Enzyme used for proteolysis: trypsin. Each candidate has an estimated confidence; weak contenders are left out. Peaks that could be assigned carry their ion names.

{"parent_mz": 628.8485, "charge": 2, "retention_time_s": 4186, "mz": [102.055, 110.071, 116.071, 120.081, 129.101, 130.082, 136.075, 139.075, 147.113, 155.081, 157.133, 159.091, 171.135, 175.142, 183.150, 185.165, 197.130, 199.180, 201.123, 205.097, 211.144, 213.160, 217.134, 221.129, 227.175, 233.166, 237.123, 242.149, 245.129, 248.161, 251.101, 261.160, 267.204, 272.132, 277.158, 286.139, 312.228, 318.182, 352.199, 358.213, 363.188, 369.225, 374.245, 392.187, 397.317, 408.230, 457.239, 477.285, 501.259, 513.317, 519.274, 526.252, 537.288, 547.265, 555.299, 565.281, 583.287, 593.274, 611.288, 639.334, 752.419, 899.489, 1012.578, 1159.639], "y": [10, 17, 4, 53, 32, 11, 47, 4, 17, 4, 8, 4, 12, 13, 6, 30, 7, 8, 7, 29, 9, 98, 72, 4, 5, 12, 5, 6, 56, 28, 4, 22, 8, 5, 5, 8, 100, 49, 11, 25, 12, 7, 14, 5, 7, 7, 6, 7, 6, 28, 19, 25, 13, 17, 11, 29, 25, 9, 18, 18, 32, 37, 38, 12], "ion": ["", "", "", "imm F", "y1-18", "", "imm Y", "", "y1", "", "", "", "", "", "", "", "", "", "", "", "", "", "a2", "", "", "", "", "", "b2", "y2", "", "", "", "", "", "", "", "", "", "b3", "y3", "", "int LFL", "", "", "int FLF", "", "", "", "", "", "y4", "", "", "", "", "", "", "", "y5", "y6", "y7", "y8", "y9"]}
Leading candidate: PFLFLIYDTK - 99%
Molecular formula: C64H93N11O15
Calculated monoisotopic mass: 1255.6853 Da
Explained intensity: 42%
Observed mass: 1255.682 Da